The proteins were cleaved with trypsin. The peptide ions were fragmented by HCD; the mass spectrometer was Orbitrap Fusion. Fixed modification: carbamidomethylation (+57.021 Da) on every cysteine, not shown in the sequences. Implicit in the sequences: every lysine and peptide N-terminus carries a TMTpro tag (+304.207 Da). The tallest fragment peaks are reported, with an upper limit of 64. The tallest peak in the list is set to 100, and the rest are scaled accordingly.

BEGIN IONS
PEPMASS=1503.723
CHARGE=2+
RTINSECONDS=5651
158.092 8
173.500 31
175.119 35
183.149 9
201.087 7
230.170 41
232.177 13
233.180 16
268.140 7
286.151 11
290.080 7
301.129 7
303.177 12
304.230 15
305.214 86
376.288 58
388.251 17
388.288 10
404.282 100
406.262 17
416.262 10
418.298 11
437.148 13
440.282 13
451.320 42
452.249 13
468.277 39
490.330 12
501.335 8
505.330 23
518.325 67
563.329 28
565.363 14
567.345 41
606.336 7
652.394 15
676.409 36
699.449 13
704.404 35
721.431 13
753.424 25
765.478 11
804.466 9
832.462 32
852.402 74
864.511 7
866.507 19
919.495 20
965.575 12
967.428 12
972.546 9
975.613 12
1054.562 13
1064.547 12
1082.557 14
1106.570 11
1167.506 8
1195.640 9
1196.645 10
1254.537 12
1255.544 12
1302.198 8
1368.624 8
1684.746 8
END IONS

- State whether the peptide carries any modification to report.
  No modifications to list.

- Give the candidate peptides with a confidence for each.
  VNWQSYLQGQMISAEDCEFIQR
Confidence: 99%

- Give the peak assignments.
  404.282 b1 | 305.214 tag ion | 852.402 y6 | 518.325 b2 | 376.288 a1 | 676.409 a3 | 175.119 y1 | 704.404 b3 | 832.462 b4 | 563.329 y4 | 919.495 b5 | 1082.557 b6 | 437.148 internal-CEF | 1054.562 a6 | 303.177 y2 | 1255.544 y10 M+1 | 1064.547 b6-H2O | 1254.537 y10 | 967.428 y7 | 490.330 a2 | 286.151 y2-NH3 | 1196.645 b7 M+1 | 416.262 y3 | 1195.640 b7 | 804.466 a4 | 1167.506 y9 | 158.092 y1-NH3 | 301.129 internal-NW | 201.087 internal-AE | 290.080 internal-CE

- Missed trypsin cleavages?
  No.